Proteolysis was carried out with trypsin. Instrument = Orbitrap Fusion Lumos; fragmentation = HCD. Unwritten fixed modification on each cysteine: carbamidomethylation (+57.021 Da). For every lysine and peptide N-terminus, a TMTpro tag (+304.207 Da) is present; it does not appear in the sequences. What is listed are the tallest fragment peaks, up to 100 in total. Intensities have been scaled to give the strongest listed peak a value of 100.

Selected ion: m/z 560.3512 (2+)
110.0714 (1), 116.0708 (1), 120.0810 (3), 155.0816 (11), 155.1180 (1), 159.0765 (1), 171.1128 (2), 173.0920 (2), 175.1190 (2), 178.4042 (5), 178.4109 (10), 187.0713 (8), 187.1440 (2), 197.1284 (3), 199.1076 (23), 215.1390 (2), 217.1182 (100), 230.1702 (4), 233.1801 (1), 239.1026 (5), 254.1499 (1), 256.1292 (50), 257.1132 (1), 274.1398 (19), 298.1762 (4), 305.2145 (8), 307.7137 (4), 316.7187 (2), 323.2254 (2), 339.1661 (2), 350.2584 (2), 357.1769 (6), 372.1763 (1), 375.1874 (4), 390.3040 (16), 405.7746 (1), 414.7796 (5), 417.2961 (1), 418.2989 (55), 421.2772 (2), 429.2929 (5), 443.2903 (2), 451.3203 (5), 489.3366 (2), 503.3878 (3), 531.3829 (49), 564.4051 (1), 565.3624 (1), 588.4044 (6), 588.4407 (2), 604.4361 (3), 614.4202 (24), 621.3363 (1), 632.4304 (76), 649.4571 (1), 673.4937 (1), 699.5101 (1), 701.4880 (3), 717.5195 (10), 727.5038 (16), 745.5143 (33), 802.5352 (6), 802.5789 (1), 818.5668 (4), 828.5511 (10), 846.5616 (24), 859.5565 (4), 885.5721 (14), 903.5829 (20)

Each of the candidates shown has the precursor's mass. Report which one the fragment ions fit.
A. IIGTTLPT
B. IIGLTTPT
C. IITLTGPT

IITLTGPT, labeled C. For the b and y ions, the match counts are 5 for A, 7 for B and 9 for C.

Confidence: 99%
Ion assignments:
- 217.1182: y2
- 274.1398: y3
- 375.1874: y4
- 418.2989: b1
- 531.3829: b2
- 632.4304: b3
- 745.5143: b4
- 846.5616: b5
- 903.5829: b6
- 199.1076: y2-H2O
- 256.1292: y3-H2O
- 357.1769: y4-H2O
- 614.4202: b3-H2O
- 727.5038: b4-H2O
- 828.5511: b5-H2O
- 885.5721: b6-H2O
- 390.3040: a1
- 503.3878: a2
- 604.4361: a3
- 717.5195: a4
- 818.5668: a5
- 155.0816: internal GP
- 159.0765: internal TG
- 187.1440: internal IT-CO
- 197.1284: internal IT-H2O
- 215.1390: internal IT
- 305.2145: whole tag